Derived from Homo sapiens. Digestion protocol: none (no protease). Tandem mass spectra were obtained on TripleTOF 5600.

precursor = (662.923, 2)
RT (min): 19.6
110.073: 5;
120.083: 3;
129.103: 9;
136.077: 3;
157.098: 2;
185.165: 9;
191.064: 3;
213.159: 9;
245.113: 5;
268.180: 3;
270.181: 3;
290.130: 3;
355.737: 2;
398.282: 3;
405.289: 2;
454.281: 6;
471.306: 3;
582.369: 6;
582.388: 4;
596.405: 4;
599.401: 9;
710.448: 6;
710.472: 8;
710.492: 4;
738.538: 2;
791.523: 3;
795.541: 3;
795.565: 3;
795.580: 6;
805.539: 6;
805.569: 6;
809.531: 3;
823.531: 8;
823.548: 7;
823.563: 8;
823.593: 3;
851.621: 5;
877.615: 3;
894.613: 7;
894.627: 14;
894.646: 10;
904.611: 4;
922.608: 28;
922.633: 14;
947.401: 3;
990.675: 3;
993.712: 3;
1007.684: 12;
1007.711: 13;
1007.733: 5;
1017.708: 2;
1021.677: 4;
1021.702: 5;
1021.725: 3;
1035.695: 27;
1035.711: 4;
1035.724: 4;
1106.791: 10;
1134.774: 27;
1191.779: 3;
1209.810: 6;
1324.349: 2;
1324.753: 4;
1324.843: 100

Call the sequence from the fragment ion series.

The precursor appears at m/z 662.923 with charge 2+; its neutral mass is 1323.831 Da.

b series (read from the N-terminus; start 1.007, a proton):
b? 454.281: +453.274 = an unassigned stretch
b? 582.369: +128.088 = K
b? 710.472: +128.103 = K
b? 823.548: +113.076 = L/I
b? 922.608: +99.060 = V
b? 1035.711: +113.103 = L/I
b? 1134.774: +99.063 = V
b? 1191.779: +57.005 = G
From the last b ion to the whole peptide (MH+, less water): 115.05 = D

Result: <453.274>KKLVLVGD, incomplete where a mass is shown. L = Leu or Ile.

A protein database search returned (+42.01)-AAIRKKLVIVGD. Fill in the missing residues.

The gap of 453.274 is (+42.01)-AAIR, calculated 453.270.
Total: 1323.824 Da calculated, 1323.831 Da from the precursor.

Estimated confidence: very strong
Interpreted peaks:
157.098 → a2
191.064 → y2
270.181 → a3
290.130 → y3
355.737 → b6 2+
398.282 → IRK internal
454.281 → b4
582.369 → b5
596.405 → b11 2+
710.472 → b6
795.565 → a7
805.539 → b7-H2O
823.548 → b7
894.627 → a8
904.611 → b8-H2O
922.608 → b8
1007.711 → a9
1017.708 → b9-H2O
1035.711 → b9
1134.774 → b10
1191.779 → b11
1324.843 → parent